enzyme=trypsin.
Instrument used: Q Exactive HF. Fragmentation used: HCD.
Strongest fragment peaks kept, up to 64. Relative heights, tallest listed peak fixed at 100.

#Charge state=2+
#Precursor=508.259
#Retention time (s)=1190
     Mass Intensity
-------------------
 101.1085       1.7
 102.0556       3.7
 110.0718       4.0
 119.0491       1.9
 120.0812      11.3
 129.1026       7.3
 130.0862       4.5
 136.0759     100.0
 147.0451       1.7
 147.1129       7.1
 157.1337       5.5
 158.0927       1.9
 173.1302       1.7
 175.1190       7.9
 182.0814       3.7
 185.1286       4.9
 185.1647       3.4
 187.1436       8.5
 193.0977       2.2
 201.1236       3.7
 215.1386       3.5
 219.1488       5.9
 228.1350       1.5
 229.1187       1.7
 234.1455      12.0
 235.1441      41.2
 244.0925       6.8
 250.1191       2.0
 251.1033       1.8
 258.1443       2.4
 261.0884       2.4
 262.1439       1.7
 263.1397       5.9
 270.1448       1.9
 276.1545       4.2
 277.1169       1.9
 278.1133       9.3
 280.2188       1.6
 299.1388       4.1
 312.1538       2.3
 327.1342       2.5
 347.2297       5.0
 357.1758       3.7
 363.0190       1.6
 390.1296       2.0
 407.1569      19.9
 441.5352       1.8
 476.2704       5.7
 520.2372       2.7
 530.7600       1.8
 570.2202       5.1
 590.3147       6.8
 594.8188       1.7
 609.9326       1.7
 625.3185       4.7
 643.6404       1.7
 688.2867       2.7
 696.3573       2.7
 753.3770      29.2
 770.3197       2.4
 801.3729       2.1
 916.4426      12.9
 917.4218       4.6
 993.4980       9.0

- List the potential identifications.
  VYYNEISK
Estimated confidence: near certain

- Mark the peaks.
  136.0759 -> Y immonium | 235.1441 -> a2+ | 753.3770 -> y6+ | 407.1569 -> YNE internal | 916.4426 -> y7+ | 234.1455 -> y2+ | 278.1133 -> YN internal | 129.1026 -> y1-H2O+ | 147.1129 -> y1+ | 590.3147 -> y5+ | 244.0925 -> NE internal | 263.1397 -> b2+ | 476.2704 -> y4+ | 570.2202 -> YYNE internal | 347.2297 -> y3+ | 130.0862 -> y1-NH3+ | 299.1388 -> YY-CO internal | 357.1758 -> NEI internal | 102.0556 -> E immonium | 201.1236 -> IS internal | 520.2372 -> YNEI internal | 327.1342 -> YY internal | 250.1191 -> YN-CO internal | 173.1302 -> IS-CO internal | 101.1085 -> K immonium

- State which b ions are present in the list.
  b2.

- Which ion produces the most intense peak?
  m/z 136.0759, ion Y immonium, the immonium ion of tyrosine.

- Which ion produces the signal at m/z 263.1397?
  The peak at m/z 263.1397 is assigned to b2+, which represents the first 2 residues (VY), charge 1+.

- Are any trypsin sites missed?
  No, none.